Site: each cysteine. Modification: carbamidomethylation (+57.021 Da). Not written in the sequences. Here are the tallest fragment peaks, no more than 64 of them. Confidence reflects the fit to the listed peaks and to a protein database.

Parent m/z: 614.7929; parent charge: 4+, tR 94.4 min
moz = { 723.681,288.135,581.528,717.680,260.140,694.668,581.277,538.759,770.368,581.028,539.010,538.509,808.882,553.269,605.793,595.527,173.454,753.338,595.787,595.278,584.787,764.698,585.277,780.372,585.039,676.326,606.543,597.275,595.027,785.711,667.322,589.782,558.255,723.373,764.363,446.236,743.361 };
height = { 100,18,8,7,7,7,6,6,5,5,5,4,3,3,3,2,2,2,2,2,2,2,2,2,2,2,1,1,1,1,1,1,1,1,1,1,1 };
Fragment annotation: {"446.236": "y4", "553.269": "y9++", "667.322": "y11++ +LD", "780.372": "y13++ +PE", "808.882": "y14++ +G", "585.277": "y15+++ +H", "694.668": "y19+++", "723.681": "y20+++ +S", "785.711": "y21+++ +W", "288.135": "b2 +TW", "676.326": "b13++", "260.140": "a2"}
Interpretation: TWSGSIAHGPELDTWEDKPSSR - 0.90
Chemical formula: C107H158N30O37; Precursor error: +0.8 ppm; Matched intensity: 67%; Bond coverage: 9 of 21; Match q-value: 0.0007; Source protein: BLOC-1-related complex subunit 6 (Borcs6, Q9D6W8); Location: 64-85; Taxon: Mus musculus

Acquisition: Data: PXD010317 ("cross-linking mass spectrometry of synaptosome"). Species: Mus musculus. Sample details: run type: fraction series; strain: C57BL/6; material: cerebellum; extract: synaptosome fraction; treatment: DSSO cross-linking; fraction: SCX fraction 18. Digestion was done with trypsin. The instrument in this experiment was LTQ Orbitrap Elite; ions were fragmented by CID.